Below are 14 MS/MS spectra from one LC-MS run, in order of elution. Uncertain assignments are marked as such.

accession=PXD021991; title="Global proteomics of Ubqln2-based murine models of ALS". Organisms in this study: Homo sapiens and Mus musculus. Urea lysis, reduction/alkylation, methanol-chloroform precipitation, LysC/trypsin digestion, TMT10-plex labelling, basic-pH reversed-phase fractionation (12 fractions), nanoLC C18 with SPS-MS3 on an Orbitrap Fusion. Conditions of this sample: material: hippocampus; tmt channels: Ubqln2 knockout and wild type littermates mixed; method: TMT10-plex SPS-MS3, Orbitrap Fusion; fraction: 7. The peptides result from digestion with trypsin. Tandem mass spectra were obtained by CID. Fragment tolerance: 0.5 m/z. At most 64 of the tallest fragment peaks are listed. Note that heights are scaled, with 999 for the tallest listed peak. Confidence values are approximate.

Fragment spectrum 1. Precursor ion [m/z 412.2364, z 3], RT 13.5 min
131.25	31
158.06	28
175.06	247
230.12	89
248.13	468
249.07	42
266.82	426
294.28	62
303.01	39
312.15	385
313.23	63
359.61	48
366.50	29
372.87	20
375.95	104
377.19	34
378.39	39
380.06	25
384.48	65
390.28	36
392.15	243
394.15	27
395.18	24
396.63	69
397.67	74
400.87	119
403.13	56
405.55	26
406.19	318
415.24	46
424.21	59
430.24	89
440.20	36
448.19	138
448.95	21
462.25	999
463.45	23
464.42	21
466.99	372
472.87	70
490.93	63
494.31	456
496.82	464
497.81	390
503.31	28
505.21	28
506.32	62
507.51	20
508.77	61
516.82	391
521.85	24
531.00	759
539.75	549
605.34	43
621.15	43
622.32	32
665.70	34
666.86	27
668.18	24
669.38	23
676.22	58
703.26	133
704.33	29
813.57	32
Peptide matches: unidentified

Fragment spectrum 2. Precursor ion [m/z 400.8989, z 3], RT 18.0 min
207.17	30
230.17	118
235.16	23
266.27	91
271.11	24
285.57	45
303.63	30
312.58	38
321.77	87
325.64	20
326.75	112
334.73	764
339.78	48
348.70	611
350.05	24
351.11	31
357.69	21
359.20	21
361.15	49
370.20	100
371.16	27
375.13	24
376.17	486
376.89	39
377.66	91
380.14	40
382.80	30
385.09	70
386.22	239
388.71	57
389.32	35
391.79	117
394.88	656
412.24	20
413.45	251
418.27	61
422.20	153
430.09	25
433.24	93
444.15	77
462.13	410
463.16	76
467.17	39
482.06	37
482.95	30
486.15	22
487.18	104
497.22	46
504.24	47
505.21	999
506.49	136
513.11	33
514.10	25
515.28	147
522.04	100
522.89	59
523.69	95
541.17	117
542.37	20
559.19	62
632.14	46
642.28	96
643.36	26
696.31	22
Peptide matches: no reliable match

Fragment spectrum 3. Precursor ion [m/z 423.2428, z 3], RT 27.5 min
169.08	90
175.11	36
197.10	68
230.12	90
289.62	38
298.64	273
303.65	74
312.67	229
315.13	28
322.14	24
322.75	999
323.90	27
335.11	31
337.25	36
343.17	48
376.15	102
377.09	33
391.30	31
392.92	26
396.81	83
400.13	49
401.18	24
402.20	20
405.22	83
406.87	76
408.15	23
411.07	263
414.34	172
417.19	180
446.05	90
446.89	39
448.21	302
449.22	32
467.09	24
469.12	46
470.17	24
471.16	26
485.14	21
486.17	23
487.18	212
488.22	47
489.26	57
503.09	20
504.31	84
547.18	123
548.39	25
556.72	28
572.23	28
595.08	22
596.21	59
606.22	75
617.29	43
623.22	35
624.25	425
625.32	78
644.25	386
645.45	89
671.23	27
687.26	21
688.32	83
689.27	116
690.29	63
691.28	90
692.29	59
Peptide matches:
- (tmt)-VASHPVLC(cam)R, probable, 95%
Bonds covered: 6 of 8
Peak labels: 175.11 (y1+), 335.11 (y2+), 448.21 (y3+), 644.25 (y5+), 322.75 (y5++), 400.13 (b2+), 487.18 (b3+), 624.25 (b4+), 312.67 (b4++), 411.07 (b6++), 547.18 (y4+ or b8++), 417.19 (parent-H2O+++), 449.22 (y3+ M+1), 488.22 (b3+ M+1), 625.32 (b4+ M+1), 645.45 (y5+ M+1)

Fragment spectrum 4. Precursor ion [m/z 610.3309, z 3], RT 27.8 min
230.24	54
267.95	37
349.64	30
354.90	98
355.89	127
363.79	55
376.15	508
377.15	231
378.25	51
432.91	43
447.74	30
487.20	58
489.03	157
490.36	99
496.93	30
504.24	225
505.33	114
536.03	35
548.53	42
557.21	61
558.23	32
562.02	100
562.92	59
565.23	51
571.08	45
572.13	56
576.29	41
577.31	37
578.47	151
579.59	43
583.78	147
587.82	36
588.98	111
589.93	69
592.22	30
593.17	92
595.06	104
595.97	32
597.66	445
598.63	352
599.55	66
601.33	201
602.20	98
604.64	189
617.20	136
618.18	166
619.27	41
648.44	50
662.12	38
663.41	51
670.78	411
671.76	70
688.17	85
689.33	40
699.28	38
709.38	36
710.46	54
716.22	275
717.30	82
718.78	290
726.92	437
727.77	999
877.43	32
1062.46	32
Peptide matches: unassigned

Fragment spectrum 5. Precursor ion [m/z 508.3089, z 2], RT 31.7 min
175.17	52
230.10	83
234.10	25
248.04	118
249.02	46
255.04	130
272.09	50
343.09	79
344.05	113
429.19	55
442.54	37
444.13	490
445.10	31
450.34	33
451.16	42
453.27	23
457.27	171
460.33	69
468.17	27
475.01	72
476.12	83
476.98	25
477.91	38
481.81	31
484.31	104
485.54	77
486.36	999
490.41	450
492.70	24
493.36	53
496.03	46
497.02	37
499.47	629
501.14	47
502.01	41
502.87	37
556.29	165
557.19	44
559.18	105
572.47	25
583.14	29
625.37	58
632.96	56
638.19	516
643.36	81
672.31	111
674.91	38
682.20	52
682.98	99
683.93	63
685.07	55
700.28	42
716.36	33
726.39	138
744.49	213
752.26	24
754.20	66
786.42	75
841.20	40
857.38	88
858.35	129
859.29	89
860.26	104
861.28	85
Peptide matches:
- (tmt)-NLVSTPR, probable, 85%
- other, outside chance, 15%
Bonds covered: 6 of 6
Protein: Transmembrane protein 74 (Tmem74, Q8BQU7)
Peak labels: 175.17 (y1+), 272.09 (y2+), 559.18 (y5+), 672.31 (y6+), 344.05 (b1+), 457.27 (b2+), 556.29 (b3+), 643.36 (b4+), 744.49 (b5+), 255.04 (y2-NH3+), 625.37 (b4-H2O+), 726.39 (b5-H2O+), 429.19 (a2+), 716.36 (a5+), 499.47 (parent-H2O++), 557.19 (b3+ M+1)

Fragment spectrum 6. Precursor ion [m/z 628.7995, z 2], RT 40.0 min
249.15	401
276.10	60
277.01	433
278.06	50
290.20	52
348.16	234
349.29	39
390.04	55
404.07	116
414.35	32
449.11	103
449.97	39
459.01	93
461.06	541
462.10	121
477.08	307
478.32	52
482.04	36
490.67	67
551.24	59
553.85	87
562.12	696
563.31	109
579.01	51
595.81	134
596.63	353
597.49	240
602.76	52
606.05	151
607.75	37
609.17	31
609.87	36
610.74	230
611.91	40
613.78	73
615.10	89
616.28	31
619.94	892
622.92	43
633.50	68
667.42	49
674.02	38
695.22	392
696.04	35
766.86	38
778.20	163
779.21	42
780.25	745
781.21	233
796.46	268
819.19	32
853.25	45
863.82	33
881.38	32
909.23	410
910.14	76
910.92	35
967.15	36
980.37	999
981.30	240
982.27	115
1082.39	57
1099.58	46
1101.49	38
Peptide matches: unidentified

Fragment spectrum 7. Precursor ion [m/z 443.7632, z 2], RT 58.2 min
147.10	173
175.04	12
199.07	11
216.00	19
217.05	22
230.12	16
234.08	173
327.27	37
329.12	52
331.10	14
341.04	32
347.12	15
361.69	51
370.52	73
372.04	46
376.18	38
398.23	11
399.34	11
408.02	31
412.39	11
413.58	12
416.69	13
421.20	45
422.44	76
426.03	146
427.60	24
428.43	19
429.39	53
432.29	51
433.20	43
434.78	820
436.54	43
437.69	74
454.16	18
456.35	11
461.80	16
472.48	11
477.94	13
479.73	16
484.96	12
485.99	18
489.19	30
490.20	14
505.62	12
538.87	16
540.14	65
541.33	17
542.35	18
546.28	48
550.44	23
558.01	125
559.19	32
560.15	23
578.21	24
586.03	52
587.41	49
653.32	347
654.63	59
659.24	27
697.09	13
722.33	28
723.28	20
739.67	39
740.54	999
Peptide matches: unknown

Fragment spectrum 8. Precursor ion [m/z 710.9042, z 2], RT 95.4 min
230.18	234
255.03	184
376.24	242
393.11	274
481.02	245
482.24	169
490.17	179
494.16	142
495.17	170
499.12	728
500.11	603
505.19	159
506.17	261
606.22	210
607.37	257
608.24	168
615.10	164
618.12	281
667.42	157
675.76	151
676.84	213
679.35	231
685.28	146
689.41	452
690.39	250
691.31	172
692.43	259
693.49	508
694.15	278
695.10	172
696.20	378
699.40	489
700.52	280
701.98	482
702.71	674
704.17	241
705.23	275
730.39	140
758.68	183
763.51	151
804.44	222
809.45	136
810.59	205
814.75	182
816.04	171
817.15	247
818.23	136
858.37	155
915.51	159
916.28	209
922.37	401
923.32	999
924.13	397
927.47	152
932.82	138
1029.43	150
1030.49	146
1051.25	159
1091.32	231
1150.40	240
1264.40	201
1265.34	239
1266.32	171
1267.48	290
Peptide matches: unidentified

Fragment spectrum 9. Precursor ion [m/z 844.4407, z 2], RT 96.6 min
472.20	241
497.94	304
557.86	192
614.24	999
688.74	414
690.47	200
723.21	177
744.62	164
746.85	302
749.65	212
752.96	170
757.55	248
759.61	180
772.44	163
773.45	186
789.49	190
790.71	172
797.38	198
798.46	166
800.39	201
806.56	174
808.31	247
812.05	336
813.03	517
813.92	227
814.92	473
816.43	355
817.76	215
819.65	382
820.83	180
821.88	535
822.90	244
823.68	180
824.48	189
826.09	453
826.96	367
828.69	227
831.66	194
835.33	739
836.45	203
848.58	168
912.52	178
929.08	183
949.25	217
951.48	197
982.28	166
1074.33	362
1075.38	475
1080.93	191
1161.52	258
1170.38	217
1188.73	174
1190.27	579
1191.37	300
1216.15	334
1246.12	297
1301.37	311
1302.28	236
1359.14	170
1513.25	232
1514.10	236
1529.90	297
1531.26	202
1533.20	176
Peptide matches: unidentified

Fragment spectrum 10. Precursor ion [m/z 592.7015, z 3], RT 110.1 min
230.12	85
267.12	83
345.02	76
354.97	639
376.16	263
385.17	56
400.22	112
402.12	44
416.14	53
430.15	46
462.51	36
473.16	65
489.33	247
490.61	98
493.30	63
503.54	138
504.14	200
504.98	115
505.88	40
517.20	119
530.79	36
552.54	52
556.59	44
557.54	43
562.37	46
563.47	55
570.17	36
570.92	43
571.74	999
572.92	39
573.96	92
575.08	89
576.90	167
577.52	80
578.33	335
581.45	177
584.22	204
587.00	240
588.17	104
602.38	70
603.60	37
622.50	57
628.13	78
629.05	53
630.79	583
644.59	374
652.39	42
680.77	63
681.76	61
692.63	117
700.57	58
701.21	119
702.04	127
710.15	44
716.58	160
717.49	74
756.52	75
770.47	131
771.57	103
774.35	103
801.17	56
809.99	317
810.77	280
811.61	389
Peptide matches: no reliable match

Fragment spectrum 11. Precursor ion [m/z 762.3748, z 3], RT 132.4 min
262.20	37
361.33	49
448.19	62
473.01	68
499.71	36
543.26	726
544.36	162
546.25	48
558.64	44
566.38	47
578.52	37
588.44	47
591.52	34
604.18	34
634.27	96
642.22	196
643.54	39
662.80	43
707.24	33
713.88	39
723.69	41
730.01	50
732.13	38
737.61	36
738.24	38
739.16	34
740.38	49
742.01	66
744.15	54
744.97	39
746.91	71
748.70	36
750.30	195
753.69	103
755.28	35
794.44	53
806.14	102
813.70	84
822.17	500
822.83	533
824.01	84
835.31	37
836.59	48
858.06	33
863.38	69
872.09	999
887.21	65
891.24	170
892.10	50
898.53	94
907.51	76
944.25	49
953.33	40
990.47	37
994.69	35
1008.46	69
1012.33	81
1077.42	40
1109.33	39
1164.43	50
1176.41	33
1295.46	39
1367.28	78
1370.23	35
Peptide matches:
- (tmt)-SFDNLTTTC(cam)ENMVPLASR, probable, 90%
Bonds covered: 7 of 17
Protein: Phosphatidylinositol-3,5-bisphosphate 3-phosphatase MTMR3 (Mtmr3, Q8K296)
Peak labels: 262.20 (y2+), 543.26 (y5+), 642.22 (y6+), 1176.41 (y10+), 740.38 (y13++), 806.14 (b5+), 907.51 (b6+), 1008.46 (b7+), 1109.33 (b8+), 822.83 (b12++), 872.09 (b13++), 1012.33 (b16++), 755.28 (y7-H2O+), 990.47 (b7-H2O+), 813.70 (b12-H2O++ or b12-NH3++), 544.36 (y5+ M+1)

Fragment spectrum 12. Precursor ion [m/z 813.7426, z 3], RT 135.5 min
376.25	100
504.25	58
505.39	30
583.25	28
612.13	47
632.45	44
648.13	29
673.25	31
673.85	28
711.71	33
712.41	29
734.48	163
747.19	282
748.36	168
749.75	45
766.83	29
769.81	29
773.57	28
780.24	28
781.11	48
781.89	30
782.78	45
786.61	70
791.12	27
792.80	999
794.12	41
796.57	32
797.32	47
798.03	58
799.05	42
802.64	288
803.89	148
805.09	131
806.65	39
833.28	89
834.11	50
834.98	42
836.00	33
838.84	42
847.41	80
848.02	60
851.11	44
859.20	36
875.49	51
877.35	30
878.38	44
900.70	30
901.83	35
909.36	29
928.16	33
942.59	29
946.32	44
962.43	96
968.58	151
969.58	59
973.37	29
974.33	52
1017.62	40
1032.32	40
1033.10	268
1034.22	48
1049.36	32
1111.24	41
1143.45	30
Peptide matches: no confident match

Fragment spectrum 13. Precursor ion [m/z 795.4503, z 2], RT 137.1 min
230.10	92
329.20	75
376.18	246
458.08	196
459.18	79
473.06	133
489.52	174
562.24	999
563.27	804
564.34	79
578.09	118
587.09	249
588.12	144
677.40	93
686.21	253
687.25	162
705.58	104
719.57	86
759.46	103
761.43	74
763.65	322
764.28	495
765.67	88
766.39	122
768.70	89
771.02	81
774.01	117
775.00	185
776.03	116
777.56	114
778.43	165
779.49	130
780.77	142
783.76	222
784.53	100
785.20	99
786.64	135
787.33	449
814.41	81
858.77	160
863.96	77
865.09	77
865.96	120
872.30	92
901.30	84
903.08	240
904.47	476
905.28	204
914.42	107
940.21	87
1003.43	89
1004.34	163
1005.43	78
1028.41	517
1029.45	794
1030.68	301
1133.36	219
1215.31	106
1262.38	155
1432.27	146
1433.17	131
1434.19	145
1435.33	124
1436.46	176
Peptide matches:
- (tmt)-VEEVLNDWK(tmt), probable, 85%
- other, outside chance, 15%
Bonds covered: 7 of 8
Peak labels: 376.18 (y1+), 562.24 (y2+), 677.40 (y3+), 904.47 (y5+), 1003.43 (y6+), 329.20 (b1+), 458.08 (b2+), 587.09 (b3+), 686.21 (b4+), 1028.41 (b7+), 786.64 (parent-H2O++), 787.33 (parent-NH3++), 459.18 (b2+ M+1), 905.28 (y5+ M+1)

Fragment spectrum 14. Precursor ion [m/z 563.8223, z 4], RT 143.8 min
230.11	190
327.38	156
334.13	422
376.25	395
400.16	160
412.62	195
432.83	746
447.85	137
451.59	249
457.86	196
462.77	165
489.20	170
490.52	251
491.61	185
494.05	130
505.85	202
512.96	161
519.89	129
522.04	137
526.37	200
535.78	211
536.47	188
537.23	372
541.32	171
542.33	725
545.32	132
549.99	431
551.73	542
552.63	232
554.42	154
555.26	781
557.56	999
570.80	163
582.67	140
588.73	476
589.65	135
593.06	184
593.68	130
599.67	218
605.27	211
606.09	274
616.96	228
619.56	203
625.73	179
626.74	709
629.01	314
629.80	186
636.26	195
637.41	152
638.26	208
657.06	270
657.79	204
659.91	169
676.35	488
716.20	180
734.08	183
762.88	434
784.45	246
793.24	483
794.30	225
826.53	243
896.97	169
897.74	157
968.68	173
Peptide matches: no peptide assigned